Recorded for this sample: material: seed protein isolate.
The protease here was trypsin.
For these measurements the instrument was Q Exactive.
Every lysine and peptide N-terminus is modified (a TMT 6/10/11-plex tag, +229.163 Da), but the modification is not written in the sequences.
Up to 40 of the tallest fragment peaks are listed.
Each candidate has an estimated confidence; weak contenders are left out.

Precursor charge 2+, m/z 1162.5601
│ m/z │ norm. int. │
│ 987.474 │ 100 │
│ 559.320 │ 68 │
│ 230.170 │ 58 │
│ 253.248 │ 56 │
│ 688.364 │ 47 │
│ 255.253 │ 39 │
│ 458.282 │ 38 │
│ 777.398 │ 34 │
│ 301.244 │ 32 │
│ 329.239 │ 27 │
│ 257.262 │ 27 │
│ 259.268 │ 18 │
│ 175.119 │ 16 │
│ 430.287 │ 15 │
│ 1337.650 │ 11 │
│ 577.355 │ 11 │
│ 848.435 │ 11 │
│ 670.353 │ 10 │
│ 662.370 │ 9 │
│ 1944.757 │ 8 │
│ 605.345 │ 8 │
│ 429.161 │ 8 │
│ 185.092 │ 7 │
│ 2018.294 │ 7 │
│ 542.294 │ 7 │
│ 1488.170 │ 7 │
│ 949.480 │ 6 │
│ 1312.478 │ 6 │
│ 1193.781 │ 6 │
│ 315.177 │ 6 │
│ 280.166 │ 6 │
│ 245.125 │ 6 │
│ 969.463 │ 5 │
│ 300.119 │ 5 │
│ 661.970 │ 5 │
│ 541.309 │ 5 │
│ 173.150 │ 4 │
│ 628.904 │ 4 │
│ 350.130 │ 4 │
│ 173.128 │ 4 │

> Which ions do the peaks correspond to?
175.119 = y(1)+ | 559.320 = y(5)+ | 688.364 = y(6)+ | 987.474 = y(9)+ | 329.239 = b(1)+ | 458.282 = b(2)+ | 605.345 = b(3)+ | 662.370 = b(4)+ | 777.398 = b(5)+ | 848.435 = b(6)+ | 949.480 = b(7)+ | 1337.650 = b(11)+ | 245.125 = y(2)-NH3+ | 541.309 = y(5)-H2O+ | 542.294 = y(5)-NH3+ | 670.353 = y(6)-H2O+ | 969.463 = y(9)-H2O+ | 301.244 = a(1)+ | 430.287 = a(2)+ | 577.355 = a(3)+ | 185.092 = int. PS | 300.119 = int. DPS | 429.161 = int. PSDE | 230.170 = cleaved tag

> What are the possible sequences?
VEFGDATTTADPSDEPSISR [very strong, 99%]

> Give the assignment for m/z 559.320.
The m/z 559.320 peak is y(5)+, meaning the last 5 residues (PSISR), charge 1+.

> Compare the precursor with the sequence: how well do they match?
The m/z calculates to 1162.5582, so the error is +1.6 ppm.

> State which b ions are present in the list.
b1, b2, b3, b4, b5, b6, b7 and b11.

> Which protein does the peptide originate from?
Pyrophosphate--fructose 6-phosphate 1-phosphotransferase subunit alpha (PFP-ALPHA, A0A9D4WAF6, Pisum sativum), residues 36 to 55.